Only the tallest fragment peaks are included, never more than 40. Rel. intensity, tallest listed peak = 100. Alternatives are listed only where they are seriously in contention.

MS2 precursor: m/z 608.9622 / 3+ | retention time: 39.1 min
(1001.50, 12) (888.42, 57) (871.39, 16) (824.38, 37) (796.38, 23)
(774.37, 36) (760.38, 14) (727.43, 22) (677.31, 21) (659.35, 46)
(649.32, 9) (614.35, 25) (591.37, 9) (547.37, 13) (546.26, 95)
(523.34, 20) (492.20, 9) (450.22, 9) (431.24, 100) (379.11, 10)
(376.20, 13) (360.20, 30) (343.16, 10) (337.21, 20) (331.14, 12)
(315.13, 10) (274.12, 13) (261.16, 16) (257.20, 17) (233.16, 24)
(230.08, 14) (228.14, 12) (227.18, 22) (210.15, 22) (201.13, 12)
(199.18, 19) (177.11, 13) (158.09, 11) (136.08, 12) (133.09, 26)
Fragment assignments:
431.24,y5
546.26,y6
888.42,y9
659.35,y7
824.38,b7
774.37,y8
360.20,y4
233.16,internal-LF-28
796.38,a7
677.31,b6
871.39,y9-17
261.16,internal-LF
760.38,b7-64
230.08,internal-ND
1001.50,y10
158.09,y1-17
343.16,internal-IND
379.11,internal-M[+15.9949]C[+57.0215]A
315.13,internal-DAGA
492.20,internal-M[+15.9949]C[+57.0215]AL
Rank 1: GKM[+15.9949]C[+57.0215]ALFINDLDAGAGR [99%]
Mods: oxidation on M3 and carbamidomethylation on C4
Elemental formula: C76H125N23O25S2
Cleavages seen: 8 of 16
Residues the ladder does not order: G1-L6, G14-R17

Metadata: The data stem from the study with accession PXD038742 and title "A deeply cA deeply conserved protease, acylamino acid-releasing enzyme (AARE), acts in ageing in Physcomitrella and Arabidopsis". Sample details: organism: Physcomitrella patens. Protein cleavage by trypsin. The experiment used Q Exactive as its mass spectrometer.